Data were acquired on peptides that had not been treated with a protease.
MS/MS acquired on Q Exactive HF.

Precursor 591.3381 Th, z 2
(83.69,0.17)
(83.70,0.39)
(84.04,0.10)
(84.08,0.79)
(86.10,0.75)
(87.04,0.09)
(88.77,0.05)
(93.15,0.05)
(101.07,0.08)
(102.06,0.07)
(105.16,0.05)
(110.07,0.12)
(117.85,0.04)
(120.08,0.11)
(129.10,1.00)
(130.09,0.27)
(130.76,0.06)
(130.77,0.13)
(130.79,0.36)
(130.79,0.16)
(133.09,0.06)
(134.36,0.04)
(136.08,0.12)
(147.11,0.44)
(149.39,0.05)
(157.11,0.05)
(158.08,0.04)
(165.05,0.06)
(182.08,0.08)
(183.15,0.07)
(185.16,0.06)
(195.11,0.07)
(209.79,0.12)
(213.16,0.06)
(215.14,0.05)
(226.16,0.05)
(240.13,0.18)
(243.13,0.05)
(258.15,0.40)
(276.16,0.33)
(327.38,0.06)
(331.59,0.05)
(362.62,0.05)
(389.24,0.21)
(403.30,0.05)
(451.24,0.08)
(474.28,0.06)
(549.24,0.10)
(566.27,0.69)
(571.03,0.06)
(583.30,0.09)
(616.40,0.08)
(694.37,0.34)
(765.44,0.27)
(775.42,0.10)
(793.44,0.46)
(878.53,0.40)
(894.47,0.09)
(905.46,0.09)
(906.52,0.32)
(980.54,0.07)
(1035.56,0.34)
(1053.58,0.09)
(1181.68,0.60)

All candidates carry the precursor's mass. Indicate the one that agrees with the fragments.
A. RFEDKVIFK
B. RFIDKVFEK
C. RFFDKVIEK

C

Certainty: 99%
Matched peaks: 147.11 [y1]; 276.16 [y2]; 389.24 [y3]; 616.40 [y5]; 451.24 [b3]; 566.27 [b4]; 694.37 [b5]; 793.44 [b6]; 906.52 [b7]; 1035.56 [b8]; 129.10 [y1-H2O]; 130.09 [y1-NH3]; 258.15 [y2-H2O]; 549.24 [b4-NH3]; 775.42 [b6-H2O]; 765.44 [a6]; 878.53 [a7]; 185.16 [internal VI-CO]; 213.16 [internal VI]; 215.14 [internal IE-CO]; 243.13 [internal IE]; 84.04 [imm(E-H2O)]; 84.08 [imm(K-NH3)]; 86.10 [imm(L/I)]; 102.06 [imm(E)]; 120.08 [imm(F)]